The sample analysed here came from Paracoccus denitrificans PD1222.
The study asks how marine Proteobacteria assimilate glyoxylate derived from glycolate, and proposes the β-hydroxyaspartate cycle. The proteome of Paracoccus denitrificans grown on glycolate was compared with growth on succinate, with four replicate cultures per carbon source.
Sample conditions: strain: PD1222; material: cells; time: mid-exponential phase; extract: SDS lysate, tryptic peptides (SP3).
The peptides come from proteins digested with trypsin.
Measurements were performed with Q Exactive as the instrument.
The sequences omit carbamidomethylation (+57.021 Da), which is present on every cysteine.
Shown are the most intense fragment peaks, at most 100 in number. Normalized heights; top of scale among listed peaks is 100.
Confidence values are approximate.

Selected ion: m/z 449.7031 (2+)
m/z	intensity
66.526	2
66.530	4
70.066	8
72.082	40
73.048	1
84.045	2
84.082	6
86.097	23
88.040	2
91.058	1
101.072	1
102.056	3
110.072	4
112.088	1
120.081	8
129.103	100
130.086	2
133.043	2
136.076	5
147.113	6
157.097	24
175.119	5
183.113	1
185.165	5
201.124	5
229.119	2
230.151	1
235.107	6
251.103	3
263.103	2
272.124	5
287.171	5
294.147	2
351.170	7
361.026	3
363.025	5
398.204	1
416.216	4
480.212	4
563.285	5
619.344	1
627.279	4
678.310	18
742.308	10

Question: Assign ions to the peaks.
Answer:
  147.113 y1 +K
  294.147 y2 +M[Oxidation]
  351.170 y3 +G
  480.212 y4 +E
  627.279 y5 +F
  742.308 y6 +D
  157.097 b2 +GV
  272.124 b3 +D
  130.086 y1-NH3
  230.151 y2-CH4SO
  287.171 y3-CH4SO
  416.216 y4-CH4SO
  563.285 y5-CH4SO
  678.310 y6-CH4SO
  129.103 a2
  235.107 DF-CO internal
  263.103 DF internal
  72.082 immonium V
  84.045 immonium E-H2O
  84.082 immonium K-NH3
  88.040 immonium D
  102.056 immonium E
  120.081 immonium F

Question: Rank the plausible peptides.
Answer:
1) GVDFEGM[Oxidation]K (99%)

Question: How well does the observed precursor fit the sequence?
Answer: Referenced to the computed m/z of 449.7024, the error is +1.6 ppm.

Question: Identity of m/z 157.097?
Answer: The ion observed at m/z 157.097 is b2. It represents the first 2 residues (GV), charge 1+.

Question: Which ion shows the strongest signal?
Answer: The annotation at m/z 129.103 is a2, which stands for the first 2 residues (GV), charge 1+, minus CO.

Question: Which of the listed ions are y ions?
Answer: y1, y2, y3, y4, y5 and y6.